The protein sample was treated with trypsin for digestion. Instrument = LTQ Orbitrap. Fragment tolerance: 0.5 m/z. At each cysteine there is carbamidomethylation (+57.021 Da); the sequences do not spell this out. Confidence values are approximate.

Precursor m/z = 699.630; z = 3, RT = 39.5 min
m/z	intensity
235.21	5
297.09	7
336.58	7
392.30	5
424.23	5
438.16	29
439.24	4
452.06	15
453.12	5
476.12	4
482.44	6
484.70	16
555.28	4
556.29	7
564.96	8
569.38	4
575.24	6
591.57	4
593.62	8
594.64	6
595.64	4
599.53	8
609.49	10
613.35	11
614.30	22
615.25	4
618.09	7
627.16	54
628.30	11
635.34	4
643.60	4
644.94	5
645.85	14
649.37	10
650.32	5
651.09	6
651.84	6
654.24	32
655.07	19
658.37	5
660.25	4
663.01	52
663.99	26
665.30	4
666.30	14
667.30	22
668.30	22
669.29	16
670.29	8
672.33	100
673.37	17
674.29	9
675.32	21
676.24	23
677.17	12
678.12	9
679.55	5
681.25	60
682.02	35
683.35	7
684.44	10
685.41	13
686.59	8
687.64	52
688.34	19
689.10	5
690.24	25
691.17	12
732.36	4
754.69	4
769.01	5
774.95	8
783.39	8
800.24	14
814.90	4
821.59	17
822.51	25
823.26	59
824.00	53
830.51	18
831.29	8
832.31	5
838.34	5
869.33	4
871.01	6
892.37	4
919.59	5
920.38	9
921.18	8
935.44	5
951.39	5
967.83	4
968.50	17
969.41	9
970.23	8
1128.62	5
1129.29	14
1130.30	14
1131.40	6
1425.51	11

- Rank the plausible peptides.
  AWGHPCEMCPAQPHPCR[+6.0201]
Estimated confidence: very strong, 99%

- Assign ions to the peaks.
  297.09 -> b3-H2O, 438.16 -> y3, 439.24 -> y3 isotope, 452.06 -> b4, 453.12 -> b4 isotope, 484.70 -> y8^2, 575.24 -> y4, 649.37 -> b11^2, 654.24 -> y5-H2O, 672.33 -> y5, 673.37 -> y5 isotope, 676.24 -> y16^3, 681.25 -> a6, 774.95 -> y12^2, 783.39 -> y6-NH3, 800.24 -> y6, 821.59 -> b14-H2O^2, 823.26 -> y13^2, 830.51 -> b14^2, 838.34 -> b7, 920.38 -> y15^2, 968.50 -> y8, 1128.62 -> y9, 1129.29 -> b9, 1425.51 -> b12